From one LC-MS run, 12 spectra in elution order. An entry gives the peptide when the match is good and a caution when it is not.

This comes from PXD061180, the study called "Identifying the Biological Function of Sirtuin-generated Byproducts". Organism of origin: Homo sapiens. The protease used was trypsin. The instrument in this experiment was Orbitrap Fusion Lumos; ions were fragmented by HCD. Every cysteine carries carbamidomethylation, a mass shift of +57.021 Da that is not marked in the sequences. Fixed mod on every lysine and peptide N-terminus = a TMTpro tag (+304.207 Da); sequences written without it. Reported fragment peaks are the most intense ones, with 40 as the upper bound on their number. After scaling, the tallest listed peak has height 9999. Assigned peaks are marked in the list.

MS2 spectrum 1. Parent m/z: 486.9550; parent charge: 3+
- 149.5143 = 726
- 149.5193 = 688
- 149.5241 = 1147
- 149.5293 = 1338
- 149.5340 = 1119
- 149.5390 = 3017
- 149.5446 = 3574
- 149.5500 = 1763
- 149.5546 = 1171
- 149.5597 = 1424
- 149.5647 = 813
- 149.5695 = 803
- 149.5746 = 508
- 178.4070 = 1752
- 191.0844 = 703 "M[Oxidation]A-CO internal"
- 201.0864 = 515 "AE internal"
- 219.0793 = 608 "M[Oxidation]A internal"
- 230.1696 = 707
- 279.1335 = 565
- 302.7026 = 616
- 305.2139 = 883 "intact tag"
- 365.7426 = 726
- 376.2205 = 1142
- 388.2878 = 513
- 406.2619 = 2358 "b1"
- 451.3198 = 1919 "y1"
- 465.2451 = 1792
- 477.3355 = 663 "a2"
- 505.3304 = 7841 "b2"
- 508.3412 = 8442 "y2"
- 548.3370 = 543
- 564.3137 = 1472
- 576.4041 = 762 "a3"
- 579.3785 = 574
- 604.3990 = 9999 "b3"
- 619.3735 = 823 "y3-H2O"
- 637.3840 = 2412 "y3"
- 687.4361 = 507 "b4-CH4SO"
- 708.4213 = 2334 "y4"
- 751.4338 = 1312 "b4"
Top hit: TVVM[Oxidation]AEGK
Confidence: 0.99
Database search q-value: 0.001
Protein match: Pleckstrin homology-like domain family A member 1 (PHLDA1, Q8WV24)
Taxon: Homo sapiens
Precursor neutral mass: 1457.843 Da

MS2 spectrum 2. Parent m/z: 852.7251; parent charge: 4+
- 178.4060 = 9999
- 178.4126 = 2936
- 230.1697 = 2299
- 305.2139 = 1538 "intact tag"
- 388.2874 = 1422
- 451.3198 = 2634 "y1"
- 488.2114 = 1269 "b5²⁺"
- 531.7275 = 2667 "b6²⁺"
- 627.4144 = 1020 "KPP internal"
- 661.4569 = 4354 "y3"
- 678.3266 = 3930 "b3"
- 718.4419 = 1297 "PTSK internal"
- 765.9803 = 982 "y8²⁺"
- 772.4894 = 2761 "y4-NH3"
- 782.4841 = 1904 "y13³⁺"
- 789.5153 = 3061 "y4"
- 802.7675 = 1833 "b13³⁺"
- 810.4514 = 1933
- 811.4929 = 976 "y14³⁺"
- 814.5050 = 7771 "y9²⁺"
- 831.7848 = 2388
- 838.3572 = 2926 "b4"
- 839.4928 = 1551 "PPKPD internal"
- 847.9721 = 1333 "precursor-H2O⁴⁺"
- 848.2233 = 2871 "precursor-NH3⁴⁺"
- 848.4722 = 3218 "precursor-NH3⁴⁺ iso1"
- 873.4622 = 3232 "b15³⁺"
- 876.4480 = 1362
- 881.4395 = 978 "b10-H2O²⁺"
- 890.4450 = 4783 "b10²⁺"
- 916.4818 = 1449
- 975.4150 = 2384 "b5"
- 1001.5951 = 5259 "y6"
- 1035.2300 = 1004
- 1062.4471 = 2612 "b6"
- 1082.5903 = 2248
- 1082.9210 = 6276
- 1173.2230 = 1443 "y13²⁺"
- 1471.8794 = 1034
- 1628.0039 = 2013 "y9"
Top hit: EEDCHSPTSKPPKPDQPLK as its M+1 isotope
Confidence: 0.99
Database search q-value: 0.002
Protein match: Eukaryotic translation initiation factor 4B (EIF4B, P23588)
Taxon: Homo sapiens
Precursor neutral mass: 3406.871 Da (M+1 peak)

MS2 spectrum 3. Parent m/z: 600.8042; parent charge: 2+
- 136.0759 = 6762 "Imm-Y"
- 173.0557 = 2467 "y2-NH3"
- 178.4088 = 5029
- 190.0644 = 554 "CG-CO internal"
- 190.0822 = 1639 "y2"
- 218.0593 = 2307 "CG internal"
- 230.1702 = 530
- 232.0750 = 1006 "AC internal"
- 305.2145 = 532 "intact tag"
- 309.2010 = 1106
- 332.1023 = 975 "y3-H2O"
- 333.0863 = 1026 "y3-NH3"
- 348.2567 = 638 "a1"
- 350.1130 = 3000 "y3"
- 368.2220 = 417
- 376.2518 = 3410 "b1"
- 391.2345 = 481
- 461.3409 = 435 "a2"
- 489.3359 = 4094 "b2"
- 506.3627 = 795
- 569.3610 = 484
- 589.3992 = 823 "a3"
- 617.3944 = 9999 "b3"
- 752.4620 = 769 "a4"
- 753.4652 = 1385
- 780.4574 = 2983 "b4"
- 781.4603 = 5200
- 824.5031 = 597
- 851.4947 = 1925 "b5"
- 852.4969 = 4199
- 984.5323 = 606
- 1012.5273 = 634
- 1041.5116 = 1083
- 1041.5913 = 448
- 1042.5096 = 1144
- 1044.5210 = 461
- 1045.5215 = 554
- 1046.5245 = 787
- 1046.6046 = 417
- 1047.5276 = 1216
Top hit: ALQYACGN
Confidence: 0.99
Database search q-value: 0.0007
Protein match: Structural maintenance of chromosomes protein 1A (SMC1A, Q14683)
Taxon: Homo sapiens
Precursor neutral mass: 1199.594 Da

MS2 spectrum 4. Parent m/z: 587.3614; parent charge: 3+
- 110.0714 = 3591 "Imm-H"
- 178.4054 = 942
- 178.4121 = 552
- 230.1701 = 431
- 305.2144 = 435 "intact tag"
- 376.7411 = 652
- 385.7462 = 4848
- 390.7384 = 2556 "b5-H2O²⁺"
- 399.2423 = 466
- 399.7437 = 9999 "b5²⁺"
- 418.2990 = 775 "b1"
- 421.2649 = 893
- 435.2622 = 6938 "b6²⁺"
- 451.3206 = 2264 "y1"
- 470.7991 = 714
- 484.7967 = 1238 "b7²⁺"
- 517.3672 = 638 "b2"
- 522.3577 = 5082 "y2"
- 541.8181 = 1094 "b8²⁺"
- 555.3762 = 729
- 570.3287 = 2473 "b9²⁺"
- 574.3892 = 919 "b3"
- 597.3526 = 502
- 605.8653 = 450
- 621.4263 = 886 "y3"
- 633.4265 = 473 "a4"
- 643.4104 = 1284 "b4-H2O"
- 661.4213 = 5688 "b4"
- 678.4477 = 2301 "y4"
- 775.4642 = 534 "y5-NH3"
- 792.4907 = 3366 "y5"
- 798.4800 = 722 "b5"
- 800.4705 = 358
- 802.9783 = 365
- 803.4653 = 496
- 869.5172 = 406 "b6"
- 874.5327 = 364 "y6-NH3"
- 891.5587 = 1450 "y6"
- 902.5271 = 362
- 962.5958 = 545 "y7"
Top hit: IVGSHAVNGVAK
Confidence: 0.99
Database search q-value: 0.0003
Protein match: Glycogen phosphorylase, liver form (PYGL, P06737)
Taxon: Homo sapiens
Precursor neutral mass: 1759.062 Da

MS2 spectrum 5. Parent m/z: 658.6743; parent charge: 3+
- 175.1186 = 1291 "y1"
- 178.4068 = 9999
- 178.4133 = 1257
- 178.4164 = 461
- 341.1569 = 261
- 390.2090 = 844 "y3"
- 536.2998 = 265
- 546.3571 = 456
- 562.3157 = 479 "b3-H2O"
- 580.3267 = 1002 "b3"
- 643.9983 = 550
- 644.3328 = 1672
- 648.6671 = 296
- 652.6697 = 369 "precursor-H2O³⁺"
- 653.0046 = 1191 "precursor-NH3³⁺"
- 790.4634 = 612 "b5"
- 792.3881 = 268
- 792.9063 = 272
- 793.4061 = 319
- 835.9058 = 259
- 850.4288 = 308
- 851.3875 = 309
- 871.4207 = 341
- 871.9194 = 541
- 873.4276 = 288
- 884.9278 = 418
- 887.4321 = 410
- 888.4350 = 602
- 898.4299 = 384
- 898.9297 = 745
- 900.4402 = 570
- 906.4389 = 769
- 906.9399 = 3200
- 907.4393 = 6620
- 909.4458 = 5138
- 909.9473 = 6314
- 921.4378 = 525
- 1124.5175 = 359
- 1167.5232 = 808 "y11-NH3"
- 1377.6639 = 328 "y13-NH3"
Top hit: SSTPLPTISSSAENTR and a sodium ion in place of a proton (+21.982 Da), position not fixed by the fragments
Confidence: 0.40
Precursor neutral mass: 1973.001 Da

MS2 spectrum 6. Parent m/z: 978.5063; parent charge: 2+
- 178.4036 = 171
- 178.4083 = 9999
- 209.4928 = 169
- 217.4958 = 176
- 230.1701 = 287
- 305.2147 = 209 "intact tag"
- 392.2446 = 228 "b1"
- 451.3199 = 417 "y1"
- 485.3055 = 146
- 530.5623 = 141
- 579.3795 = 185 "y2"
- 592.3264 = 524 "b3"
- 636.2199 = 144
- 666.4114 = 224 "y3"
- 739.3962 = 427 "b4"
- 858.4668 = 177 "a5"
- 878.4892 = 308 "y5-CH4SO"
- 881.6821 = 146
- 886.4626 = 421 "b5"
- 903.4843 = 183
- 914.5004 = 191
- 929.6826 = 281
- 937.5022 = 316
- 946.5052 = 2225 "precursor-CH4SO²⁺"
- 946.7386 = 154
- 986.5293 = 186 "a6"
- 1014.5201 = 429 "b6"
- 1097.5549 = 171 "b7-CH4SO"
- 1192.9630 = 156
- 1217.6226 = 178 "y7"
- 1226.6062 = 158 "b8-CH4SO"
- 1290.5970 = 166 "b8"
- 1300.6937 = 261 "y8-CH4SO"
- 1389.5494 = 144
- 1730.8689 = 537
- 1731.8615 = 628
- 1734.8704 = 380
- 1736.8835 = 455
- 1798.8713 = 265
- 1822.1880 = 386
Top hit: SAEFFQM[Oxidation]ESQK
Confidence: 0.90
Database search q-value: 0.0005
Protein match: Cullin-3 (CUL3, Q13618)
Taxon: Homo sapiens
Precursor neutral mass: 1954.998 Da

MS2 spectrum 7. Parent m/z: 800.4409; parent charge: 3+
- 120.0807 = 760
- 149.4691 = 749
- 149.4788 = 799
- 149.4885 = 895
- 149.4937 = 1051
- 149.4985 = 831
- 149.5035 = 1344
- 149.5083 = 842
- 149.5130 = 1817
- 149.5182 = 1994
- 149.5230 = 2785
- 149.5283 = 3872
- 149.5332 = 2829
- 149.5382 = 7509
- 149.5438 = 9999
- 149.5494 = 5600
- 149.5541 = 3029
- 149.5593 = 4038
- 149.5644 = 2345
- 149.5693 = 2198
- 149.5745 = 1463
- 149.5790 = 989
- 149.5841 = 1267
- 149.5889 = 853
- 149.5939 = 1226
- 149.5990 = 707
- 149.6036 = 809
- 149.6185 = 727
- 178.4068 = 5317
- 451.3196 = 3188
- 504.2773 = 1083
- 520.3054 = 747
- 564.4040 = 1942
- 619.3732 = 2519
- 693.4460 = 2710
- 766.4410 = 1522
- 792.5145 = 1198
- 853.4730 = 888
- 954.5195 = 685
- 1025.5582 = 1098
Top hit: no peptide assigned
Precursor neutral mass: 2398.301 Da

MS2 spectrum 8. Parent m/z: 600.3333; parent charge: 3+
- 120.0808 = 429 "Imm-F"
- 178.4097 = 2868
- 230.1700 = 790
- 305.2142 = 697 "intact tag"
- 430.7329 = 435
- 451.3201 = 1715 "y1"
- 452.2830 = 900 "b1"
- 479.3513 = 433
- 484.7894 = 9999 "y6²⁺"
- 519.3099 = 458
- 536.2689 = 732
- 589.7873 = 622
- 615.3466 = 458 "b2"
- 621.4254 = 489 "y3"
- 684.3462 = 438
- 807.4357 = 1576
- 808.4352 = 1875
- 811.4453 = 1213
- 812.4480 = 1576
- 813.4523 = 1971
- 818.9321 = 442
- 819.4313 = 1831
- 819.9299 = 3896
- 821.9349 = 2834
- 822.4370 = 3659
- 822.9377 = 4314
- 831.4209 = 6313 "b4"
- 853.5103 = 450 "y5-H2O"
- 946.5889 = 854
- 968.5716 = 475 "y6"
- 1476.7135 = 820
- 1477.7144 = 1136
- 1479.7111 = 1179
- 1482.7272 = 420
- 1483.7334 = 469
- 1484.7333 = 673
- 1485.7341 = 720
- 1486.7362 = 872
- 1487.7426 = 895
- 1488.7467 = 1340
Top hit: FYTDPVEAVK and a sodium ion in place of a proton (+21.982 Da), position not fixed by the fragments
Confidence: 0.90
Protein match: Succinyl-CoA:3-ketoacid coenzyme A transferase 1, mitochondrial (OXCT1, P55809)
Taxon: Homo sapiens
Precursor neutral mass: 1797.978 Da

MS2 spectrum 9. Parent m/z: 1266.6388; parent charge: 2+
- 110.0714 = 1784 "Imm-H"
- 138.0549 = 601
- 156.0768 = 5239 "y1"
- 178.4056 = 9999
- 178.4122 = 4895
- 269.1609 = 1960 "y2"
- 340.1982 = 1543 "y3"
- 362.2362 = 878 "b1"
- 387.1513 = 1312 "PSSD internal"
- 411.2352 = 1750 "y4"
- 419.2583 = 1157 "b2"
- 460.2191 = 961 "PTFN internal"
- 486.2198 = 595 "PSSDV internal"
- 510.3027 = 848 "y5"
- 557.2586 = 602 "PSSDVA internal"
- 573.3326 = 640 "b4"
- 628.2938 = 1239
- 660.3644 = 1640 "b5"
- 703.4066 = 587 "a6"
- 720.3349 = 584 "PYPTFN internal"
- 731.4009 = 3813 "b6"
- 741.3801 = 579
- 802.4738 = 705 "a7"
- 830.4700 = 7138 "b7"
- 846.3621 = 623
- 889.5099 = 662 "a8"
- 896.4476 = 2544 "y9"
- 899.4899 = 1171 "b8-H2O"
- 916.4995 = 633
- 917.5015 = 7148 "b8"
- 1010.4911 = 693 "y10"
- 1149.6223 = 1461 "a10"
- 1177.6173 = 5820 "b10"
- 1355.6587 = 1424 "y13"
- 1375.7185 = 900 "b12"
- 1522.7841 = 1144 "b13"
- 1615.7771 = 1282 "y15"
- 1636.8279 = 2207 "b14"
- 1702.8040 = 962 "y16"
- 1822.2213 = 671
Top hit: GGPGSAVSPYPTFNPSSDVAALH
Confidence: 0.99
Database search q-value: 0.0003
Protein match: Annexin A1 (ANXA1, P04083)
Taxon: Homo sapiens
Precursor neutral mass: 2531.263 Da

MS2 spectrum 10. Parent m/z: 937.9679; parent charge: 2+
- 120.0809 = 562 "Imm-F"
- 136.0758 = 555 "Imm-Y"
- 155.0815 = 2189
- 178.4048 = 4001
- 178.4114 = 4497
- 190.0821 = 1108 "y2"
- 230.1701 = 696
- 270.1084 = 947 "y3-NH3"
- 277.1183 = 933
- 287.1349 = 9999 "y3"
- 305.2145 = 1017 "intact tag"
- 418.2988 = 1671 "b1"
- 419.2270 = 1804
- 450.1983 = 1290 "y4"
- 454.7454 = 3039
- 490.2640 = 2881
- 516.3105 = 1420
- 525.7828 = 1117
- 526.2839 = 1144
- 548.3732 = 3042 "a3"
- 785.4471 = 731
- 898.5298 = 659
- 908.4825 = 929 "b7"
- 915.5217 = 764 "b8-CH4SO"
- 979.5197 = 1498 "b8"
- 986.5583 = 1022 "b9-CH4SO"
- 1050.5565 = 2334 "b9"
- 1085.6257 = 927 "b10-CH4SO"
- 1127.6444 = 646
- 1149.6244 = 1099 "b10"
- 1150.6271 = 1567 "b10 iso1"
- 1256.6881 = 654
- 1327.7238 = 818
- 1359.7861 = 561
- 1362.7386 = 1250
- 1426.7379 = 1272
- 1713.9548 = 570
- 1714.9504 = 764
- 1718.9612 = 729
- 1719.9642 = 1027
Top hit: IGTGM[Oxidation]GAAAVFEYPGN
Confidence: 0.99
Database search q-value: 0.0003
Protein match: 3-ketoacyl-CoA thiolase, peroxisomal (ACAA1, P09110)
Taxon: Homo sapiens
Precursor neutral mass: 1873.921 Da

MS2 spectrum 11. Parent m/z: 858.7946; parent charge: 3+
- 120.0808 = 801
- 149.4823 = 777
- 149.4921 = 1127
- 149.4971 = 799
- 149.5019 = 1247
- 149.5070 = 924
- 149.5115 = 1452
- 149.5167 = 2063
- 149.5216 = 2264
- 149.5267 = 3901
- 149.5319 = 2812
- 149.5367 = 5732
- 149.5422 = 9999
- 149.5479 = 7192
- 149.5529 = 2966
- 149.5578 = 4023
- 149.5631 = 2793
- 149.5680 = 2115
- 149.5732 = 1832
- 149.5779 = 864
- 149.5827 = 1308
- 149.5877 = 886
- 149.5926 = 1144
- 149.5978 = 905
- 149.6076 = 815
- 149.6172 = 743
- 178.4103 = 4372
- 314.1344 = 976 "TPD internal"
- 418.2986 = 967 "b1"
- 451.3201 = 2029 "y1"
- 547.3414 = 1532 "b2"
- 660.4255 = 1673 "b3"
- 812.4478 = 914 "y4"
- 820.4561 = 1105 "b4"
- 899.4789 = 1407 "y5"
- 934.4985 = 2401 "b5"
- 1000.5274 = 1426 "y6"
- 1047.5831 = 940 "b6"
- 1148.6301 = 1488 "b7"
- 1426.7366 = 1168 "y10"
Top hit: LEICNLTPDTLTSDT[Dehydrated]YK
Confidence: 0.45
Competing matches: LEICNLTPDTLTSD[Dehydrated]TYK - 0.35
The doubt is over which residue is modified.
Protein match: Calpain-2 catalytic subunit (CAPN2, P17655)
Taxon: Homo sapiens
Precursor neutral mass: 2573.362 Da

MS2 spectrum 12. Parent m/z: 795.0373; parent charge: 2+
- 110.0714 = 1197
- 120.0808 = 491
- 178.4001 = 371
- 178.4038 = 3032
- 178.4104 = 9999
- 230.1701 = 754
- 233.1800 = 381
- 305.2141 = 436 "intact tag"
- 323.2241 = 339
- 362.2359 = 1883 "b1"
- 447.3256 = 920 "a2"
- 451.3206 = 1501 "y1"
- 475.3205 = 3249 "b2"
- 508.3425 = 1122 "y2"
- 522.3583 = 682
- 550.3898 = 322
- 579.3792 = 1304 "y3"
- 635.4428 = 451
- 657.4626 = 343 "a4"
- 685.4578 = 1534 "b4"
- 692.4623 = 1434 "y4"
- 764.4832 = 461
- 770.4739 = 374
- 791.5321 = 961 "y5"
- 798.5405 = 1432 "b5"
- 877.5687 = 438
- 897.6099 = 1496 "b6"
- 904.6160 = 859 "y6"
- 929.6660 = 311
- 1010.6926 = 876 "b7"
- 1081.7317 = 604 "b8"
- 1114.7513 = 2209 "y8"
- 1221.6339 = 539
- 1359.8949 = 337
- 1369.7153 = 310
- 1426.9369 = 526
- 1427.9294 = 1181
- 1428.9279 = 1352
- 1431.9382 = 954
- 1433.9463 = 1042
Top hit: GLPLIVLAGK
Confidence: 0.99
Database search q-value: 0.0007
Protein match: Cytoplasmic aconitate hydratase (ACO1, P21399)
Taxon: Homo sapiens
Precursor neutral mass: 1588.060 Da